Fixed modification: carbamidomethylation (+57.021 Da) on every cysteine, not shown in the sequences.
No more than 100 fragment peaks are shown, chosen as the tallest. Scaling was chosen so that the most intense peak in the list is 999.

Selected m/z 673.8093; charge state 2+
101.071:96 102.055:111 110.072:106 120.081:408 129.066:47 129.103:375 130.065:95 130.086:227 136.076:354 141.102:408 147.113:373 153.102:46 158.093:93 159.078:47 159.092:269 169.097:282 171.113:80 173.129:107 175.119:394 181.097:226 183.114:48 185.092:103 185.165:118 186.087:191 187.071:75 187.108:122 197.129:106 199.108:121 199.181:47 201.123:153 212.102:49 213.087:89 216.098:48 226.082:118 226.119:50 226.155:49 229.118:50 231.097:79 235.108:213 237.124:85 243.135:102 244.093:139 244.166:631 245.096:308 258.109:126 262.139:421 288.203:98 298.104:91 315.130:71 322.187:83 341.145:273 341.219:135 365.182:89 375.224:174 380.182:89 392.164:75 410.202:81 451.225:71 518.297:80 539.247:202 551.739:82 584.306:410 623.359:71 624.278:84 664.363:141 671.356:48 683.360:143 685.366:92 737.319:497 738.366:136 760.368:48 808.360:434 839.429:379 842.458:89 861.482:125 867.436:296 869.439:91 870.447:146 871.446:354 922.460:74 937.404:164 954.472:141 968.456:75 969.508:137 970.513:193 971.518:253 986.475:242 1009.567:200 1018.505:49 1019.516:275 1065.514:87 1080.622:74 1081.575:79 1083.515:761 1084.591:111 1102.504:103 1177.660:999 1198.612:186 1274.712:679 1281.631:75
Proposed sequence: DFPM(+15.99)TGYTEIR picked at isotope +1
Estimated probability: 85%
Mods: oxidation on M4
Elemental formula: C59H88N14O20S
Theoretical neutral mass: 1344.6020 Da
Explained intensity: 23%
Backbone bonds with an ion: 7 of 10
Order taken from the database: D1-F2, G6-Y7, T8-E9
Peak assignments: y1 at 175.119, y2 at 288.203, y4 at 518.297, y6 at 738.366, y7 at 839.429, y8 at 986.475, y9 at 1083.515, y1-NH3 at 158.093, y8-CH4SO at 922.460, y8-H2O at 968.456, y9-CH4SO at 1019.516, y9-H2O at 1065.514, b2-H2O at 245.096, a2 at 235.108, int(FPM(+15.99)) at 392.164, immonium E at 102.055, immonium F at 120.081, immonium Y at 136.076

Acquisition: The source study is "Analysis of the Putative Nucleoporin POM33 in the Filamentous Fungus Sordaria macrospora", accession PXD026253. Sample organism: Sordaria macrospora. Experimental condition: material: mycelium; medium: biomalt maize medium (BMM), liquid; time: 3 days growth; extract: anti-TagRFP-T pulldown, in-gel tryptic digest. The proteins were cleaved with trypsin. Measured on Q Exactive HF. These are deconvoluted peaks, so an ion of higher charge, the precursor included, can appear at its 1+ m/z.